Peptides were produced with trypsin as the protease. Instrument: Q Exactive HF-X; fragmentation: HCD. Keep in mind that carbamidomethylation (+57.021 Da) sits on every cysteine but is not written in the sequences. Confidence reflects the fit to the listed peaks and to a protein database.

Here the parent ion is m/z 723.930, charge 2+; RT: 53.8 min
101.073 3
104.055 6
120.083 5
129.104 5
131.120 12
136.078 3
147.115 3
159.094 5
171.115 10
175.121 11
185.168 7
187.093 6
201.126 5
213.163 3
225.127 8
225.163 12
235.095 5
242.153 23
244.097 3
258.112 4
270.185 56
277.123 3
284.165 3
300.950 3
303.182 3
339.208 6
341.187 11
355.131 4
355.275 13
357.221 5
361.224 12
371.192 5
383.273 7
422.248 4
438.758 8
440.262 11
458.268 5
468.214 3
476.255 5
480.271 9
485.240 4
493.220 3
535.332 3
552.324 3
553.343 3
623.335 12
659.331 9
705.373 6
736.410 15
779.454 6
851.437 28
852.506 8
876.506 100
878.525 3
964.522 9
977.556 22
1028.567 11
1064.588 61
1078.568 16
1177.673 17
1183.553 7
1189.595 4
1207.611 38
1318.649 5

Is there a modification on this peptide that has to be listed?
No, nothing to report.

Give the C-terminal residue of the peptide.
Arginine, i.e. R.

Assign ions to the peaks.
136.078: Y immonium, 171.115: b2, 175.121: y1, 185.168: VI-CO internal, 201.126: IS internal, 213.163: VI internal, 270.185: b3, 355.275: a4, 357.221: GVIS internal, 383.273: b4, 438.758: y8²⁺, 480.271: y9-H2O²⁺, 552.324: y4, 553.343: b6-H2O, 779.454: y7, 876.506: y8, 977.556: y9, 1064.588: y10, 1177.673: y11

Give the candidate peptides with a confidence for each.
LGVISTPGVAYLTR
Chance of being right: 0.99
Looks chimeric with: IQENIDLFDSVR (2+, m/z 724.89): 242.153: b2, 361.224: y3, 476.255: y4, 485.240: b4, 736.410: y6, 851.437: y7, 964.522: y8, 1078.568: y9, 1207.611: y10